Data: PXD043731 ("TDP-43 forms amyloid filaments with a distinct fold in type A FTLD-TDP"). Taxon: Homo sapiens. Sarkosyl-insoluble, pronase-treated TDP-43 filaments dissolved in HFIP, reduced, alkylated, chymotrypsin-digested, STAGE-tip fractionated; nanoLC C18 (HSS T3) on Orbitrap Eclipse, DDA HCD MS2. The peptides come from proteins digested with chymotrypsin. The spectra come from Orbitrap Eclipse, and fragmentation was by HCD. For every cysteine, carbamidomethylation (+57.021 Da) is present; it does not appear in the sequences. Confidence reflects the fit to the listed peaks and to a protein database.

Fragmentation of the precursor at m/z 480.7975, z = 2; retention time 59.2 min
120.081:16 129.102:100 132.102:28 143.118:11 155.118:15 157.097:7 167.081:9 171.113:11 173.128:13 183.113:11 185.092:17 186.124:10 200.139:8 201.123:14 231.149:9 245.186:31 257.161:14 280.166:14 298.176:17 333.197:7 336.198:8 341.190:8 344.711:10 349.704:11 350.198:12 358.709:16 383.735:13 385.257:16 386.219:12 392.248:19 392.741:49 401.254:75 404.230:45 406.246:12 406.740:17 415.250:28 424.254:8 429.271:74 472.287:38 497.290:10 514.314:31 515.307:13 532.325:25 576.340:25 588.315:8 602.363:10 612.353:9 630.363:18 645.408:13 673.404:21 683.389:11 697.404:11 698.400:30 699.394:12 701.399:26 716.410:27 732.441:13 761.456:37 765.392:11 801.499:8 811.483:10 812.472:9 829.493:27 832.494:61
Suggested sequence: KAGKFPSLL [confident, 99%]
Formula: C46H77N11O11
Source protein: Large ribosomal subunit protein uL1 (RPL10A, P62906)
Taxon: Homo sapiens
Peptide ends: one end was not made by the enzyme
Marked peaks: y4 = 429.271; y8 = 832.494; internal-AGKF = 404.230; p-NH3²⁺ = 472.287; y7 = 761.456; y2 = 245.186; b5-H2O = 514.314; b7-H2O = 698.400; b8²⁺ = 415.250; y1 = 132.102; b7 = 716.410; b8 = 829.493; y5 = 576.340; b5 = 532.325; internal-PS = 185.092; internal-PSL = 298.176; b8-NH3²⁺ = 406.740; b7²⁺ = 358.709; F immonium = 120.081; b4 = 385.257; internal-PSL-H2O = 280.166; b3 = 257.161; internal-SL = 201.123; internal-SL-CO = 173.128; b7-NH3²⁺ = 350.198; b8-H2O²⁺ = 406.246; b2-NH3 = 183.113; b7-H2O²⁺ = 349.704; internal-GK = 186.124; b8-H2O = 811.483; internal-PS-H2O = 167.081; b8-NH3 = 812.472; b6-NH3 = 612.353; a8 = 801.499; b2 = 200.139; internal-PS-CO = 157.097